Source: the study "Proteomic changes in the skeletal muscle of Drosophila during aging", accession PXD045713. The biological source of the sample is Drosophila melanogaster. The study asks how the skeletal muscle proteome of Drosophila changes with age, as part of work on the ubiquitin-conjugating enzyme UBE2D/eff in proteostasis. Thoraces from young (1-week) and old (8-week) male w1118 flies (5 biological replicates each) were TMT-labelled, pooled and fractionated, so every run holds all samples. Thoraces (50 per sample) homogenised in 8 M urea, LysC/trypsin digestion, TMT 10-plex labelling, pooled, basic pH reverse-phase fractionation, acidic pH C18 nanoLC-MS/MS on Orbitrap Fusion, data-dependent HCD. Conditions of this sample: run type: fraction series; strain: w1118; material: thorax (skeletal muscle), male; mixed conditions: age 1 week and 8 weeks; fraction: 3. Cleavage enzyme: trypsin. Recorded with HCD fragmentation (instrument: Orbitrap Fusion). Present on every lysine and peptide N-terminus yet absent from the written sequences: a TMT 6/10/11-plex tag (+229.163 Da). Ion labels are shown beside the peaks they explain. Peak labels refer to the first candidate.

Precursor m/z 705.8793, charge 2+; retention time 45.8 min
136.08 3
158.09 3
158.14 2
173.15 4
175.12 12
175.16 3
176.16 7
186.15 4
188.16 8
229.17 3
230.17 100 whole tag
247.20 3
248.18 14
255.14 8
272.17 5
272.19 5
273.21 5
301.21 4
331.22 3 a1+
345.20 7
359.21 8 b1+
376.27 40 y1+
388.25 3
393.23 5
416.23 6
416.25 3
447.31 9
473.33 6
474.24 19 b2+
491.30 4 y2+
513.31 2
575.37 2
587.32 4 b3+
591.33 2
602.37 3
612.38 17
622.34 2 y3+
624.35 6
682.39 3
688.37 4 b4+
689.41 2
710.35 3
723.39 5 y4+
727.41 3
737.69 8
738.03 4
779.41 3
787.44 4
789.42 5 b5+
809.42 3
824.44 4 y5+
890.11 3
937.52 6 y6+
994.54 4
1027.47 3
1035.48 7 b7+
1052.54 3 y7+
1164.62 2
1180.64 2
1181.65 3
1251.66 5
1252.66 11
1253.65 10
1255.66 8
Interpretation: EDLTTMDK, high, 99%
PTMs: only the fixed ones
Error: -2.6 ppm
Share of listed intensity explained: 46%
Cleavages seen: 7 of 7
Source protein: Membrane-associated protein Hem (Hem, P55162)
Position in protein: 670-677
Organism: Drosophila melanogaster
Precursor neutral mass: 1409.744 Da